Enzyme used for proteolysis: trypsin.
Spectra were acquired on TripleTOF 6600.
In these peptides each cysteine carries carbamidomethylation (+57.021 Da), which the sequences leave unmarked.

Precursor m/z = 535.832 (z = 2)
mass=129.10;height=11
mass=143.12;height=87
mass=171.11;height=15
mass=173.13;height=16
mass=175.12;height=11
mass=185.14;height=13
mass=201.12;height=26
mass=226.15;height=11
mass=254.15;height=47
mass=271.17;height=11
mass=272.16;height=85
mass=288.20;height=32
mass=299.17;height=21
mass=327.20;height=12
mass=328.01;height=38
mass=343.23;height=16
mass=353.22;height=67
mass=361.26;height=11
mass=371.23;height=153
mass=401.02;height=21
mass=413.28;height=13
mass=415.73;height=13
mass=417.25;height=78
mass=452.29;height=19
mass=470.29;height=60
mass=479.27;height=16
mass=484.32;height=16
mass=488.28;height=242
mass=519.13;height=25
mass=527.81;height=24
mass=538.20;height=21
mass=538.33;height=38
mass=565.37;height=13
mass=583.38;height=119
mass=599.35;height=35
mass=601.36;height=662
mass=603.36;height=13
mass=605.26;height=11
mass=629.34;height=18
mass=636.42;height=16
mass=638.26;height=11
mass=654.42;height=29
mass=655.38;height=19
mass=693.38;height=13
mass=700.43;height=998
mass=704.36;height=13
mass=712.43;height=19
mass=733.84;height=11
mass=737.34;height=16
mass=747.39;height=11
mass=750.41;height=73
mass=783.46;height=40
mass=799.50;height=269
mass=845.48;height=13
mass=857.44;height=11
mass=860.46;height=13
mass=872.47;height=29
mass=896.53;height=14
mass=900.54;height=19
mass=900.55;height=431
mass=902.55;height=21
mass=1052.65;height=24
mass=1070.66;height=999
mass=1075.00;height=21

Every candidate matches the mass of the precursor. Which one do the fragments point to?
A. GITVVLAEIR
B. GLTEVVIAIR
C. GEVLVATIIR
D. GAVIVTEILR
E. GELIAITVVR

Result: A, GITVVLAEIR. Matched b and y fragment ions: 13 for A, 8 for B, 3 for C, 3 for D and 1 for E.

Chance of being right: 0.99
Peak assignments: 700.43 is y_6 | 601.36 is y_5 | 900.55 is y_8 | 799.50 is y_7 | 488.28 is y_4 | 371.23 is b_4 | 583.38 is b_6 | 143.12 is a_2 | 272.16 is b_3 | 417.25 is y_3 | 353.22 is b_4-H2O | 254.15 is b_3-H2O | 783.46 is b_8 | 288.20 is y_2 | 654.42 is b_7 | 201.12 is int TV | 452.29 is b_5-H2O | 173.13 is int TV-CO | 343.23 is a_4 | 636.42 is b_7-H2O | 896.53 is b_9 | 413.28 is int ITVV | 565.37 is b_6-H2O | 271.17 is y_2-NH3